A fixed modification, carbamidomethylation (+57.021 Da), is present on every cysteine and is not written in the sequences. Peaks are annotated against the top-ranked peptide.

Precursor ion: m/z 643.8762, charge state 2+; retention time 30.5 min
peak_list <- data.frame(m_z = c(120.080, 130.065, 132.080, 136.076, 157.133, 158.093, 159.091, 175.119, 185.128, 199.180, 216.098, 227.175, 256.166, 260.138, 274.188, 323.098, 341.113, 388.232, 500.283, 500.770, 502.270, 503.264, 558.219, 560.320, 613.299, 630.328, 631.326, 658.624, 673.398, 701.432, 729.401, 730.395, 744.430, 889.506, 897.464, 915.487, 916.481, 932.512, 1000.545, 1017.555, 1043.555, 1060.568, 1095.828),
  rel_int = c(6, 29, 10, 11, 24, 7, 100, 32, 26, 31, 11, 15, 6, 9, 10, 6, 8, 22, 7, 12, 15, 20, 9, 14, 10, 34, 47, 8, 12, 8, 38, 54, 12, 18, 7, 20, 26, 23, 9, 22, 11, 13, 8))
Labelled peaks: 175.12 is y1 | 199.18 is a2 | 932.51 is y8 | 915.49 is y8-NH3 | 227.18 is b2 | 560.32 is y4 | 1060.57 is y9 | 744.43 is y6 | 673.40 is y5 | 1043.56 is y9-NH3 | 274.19 is y2 | 158.09 is y1-NH3
Proposed sequence: LLQSTAIDK[Carbamyl]VR, 0.85
Modified residues: carbamylation on K9; Chemical formula: C55H99N17O18; Precursor mass error: +1.9 ppm; Matched intensity: 24%; Protein match: glucan endo-1,3-beta-D-glucosidase (OLEA9_A012125, A0A8S0UZU9); Taxon: Olea europaea

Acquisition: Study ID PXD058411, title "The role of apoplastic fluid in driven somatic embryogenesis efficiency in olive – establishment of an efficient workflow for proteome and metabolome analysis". The sample was prepared from Olea europaea subsp. europaea. Conditioned medium centrifuged, filtered (0.45/0.22 µm), lyophilized, TCA/acetone precipitated (or loaded directly), S-Trap trypsin digestion, C18 StageTip cleanup; nanoLC on 50 cm C18, 90 min gradient, Orbitrap Exploris 240 positive DDA top20 HCD. Sample details: strain: cultivar Galega vulgar, embryogenic line; material: conditioned culture medium (secretome). The proteins had been digested by trypsin. Data were collected on Orbitrap Exploris 240.